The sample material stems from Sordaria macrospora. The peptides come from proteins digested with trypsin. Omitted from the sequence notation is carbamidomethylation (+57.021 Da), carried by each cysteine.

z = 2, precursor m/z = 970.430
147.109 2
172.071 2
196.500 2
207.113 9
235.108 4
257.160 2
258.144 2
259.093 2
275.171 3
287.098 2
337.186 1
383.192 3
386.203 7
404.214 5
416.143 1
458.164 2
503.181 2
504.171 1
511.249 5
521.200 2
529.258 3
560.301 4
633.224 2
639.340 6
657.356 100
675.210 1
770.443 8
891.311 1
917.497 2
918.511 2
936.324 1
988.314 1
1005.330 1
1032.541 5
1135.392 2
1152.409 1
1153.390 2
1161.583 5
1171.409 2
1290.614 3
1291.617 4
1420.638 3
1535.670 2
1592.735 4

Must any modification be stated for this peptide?
No.

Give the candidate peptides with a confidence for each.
{"SFNGDEEEDFIPGVEQK": "confident"}

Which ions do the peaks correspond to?
275.171: y2
404.214: y3
560.301: y5
657.356: y6
770.443: y7
917.497: y8
1032.541: y9
1161.583: y10
1290.614: y11
235.108: b2
521.200: b5
257.160: y2-H2O
258.144: y2-NH3
386.203: y3-H2O
639.340: y6-H2O
503.181: b5-H2O
504.171: b5-NH3
633.224: b6-NH3
891.311: b8-NH3
1005.330: b9-H2O
1152.409: b10-H2O
1153.390: b10-NH3
207.113: a2
172.071: int. NG
259.093: int. EE
287.098: int. NGD
383.192: int. PGVE
416.143: int. NGDE
511.249: int. PGVEQ
1291.617: y11 iso1